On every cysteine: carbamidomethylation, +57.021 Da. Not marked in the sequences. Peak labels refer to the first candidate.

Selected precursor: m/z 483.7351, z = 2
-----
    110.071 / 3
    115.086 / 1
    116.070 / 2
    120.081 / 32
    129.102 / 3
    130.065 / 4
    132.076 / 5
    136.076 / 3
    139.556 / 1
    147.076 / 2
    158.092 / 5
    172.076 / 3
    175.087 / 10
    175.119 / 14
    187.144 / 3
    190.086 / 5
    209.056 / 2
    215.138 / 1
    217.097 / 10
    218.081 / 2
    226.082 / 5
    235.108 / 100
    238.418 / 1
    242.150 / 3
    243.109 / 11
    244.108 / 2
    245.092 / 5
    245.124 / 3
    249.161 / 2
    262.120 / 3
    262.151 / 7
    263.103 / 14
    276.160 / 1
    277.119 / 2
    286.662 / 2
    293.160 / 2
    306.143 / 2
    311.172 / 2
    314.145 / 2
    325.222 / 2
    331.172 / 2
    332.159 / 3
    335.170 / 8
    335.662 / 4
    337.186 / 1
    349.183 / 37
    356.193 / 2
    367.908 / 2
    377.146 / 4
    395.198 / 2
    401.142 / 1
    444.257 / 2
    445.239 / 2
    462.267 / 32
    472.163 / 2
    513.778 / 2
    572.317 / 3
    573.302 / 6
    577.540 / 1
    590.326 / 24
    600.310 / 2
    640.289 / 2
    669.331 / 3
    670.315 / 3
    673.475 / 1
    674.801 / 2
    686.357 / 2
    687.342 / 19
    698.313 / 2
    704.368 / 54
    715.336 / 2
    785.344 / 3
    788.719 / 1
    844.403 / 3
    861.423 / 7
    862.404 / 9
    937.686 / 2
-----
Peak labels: {"175.12": "y(1)", "262.15": "y(2)", "349.18": "y(3)", "462.27": "y(4)", "590.33": "y(5)", "704.37": "y(6)", "263.10": "b(2)", "377.15": "b(3)", "158.09": "y(1)-NH3", "245.12": "y(2)-NH3", "331.17": "y(3)-H2O", "332.16": "y(3)-NH3", "444.26": "y(4)-H2O", "445.24": "y(4)-NH3", "572.32": "y(5)-H2O", "573.30": "y(5)-NH3", "286.66": "y(5)-H2O^2", "686.36": "y(6)-H2O", "687.34": "y(6)-NH3", "245.09": "b(2)-H2O", "235.11": "a(2)", "242.15": "int. QL", "243.11": "int. NQ", "262.12": "int. FN", "356.19": "int. NQL", "120.08": "imm F"}
First choice: DFNQLSSR
Assignment confidence: almost certain, 99%
Molecular formula: C40H63N13O15; Precursor error: -1.0 ppm; Explained intensity: 73%; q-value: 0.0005; Order not fixed by the main ion series: D1-F2

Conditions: The enzyme used for digestion was trypsin. The experiment used Q Exactive as its mass spectrometer.